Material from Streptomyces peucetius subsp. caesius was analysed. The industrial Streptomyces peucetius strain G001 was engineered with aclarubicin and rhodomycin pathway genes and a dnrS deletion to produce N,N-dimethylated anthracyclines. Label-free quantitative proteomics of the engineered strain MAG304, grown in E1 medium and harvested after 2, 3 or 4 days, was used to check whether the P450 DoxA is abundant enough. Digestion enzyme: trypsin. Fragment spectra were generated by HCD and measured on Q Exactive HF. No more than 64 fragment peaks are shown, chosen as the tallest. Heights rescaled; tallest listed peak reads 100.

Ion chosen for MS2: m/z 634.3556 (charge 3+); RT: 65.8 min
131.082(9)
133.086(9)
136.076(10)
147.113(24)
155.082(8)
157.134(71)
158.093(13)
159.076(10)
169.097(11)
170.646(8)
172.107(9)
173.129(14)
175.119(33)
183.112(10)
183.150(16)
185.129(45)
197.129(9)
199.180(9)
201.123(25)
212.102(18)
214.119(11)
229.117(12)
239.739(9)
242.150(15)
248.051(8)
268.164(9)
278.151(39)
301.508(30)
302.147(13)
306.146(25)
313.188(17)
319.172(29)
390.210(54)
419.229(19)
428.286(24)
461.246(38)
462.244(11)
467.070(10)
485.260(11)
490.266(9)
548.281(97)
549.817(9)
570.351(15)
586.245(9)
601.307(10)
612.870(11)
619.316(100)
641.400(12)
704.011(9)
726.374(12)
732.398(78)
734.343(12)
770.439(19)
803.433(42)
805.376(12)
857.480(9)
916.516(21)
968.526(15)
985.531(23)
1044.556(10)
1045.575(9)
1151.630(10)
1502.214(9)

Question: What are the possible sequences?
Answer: GGVGTTVTAIQLALASAASGR (99%)

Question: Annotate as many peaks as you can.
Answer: 131.082 (internal GT-CO), 157.134 (internal AI-CO), 158.093 (y_1-NH3), 159.076 (internal GT), 173.129 (internal TV-CO), 175.119 (y_1), 183.112 (internal TV-H2O), 185.129 (internal AI), 201.123 (internal TV), 214.119 (b_3), 242.150 (internal IQ), 302.147 (y_3-NH3), 313.188 (internal AIQ), 319.172 (y_3), 390.210 (y_4), 461.246 (y_5), 548.281 (y_6), 601.307 (y_7-H2O), 619.316 (y_7), 726.374 (b_9-H2O), 732.398 (y_8), 803.433 (y_9), 857.480 (b_10), 916.516 (y_10), 985.531 (b_11)

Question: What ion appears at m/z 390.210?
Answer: m/z 390.210 corresponds to y_4, i.e. the last 4 residues (ASGR), charge 1+.